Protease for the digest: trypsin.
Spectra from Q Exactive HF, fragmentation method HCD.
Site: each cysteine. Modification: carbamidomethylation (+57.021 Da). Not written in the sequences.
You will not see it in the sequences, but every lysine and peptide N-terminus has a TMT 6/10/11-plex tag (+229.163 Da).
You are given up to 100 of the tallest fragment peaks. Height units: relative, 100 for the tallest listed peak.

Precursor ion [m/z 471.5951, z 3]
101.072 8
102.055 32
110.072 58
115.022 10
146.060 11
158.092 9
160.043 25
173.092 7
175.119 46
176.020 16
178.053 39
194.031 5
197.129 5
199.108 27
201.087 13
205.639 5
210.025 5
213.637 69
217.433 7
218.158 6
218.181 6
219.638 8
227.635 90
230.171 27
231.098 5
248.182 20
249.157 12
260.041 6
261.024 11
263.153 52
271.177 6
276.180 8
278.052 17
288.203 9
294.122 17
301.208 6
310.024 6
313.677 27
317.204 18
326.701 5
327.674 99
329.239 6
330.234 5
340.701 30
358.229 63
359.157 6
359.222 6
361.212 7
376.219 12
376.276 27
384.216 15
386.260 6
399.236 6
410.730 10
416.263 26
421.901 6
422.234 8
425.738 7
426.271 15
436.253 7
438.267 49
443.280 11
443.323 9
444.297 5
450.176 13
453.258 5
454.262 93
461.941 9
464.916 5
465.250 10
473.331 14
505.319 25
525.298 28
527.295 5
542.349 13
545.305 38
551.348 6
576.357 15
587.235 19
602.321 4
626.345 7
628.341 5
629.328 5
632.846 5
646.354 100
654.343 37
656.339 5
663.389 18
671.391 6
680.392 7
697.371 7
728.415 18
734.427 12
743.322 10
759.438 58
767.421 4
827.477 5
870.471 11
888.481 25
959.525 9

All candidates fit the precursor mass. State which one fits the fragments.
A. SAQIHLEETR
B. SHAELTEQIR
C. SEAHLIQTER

B, which is SHAELTEQIR.

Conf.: 99%
Annotated peaks: 101.072: imm Q | 102.055: imm E | 110.072: imm H | 158.092: y1-NH3 | 173.092: int AE-CO | 175.119: y1 | 201.087: int AE | 227.635: b2²⁺ | 230.171: tag ion | 231.098: int TE | 263.153: b3²⁺ | 271.177: y2-NH3 | 288.203: y2 | 317.204: b1 | 327.674: b4²⁺ | 359.157: int TEQ | 384.216: b5²⁺ | 399.236: y3-NH3 | 416.263: y3 | 425.738: b6-H2O²⁺ | 426.271: a2 | 436.253: b2-H2O | 454.262: b2 | 525.298: b3 | 527.295: y4-H2O | 545.305: y4 | 626.345: a4 | 628.341: y5-H2O | 629.328: y5-NH3 | 646.354: y5 | 654.343: b4 | 759.438: y6 | 767.421: b5 | 870.471: y7-H2O | 888.481: y7 | 959.525: y8
Looks chimeric with: VNVEGVHCDR [z=3] - 443.280: b2 | 450.176: y3 | 542.349: b3 | 587.235: y4 | 671.391: b4 | 728.415: b5 | 743.322: y6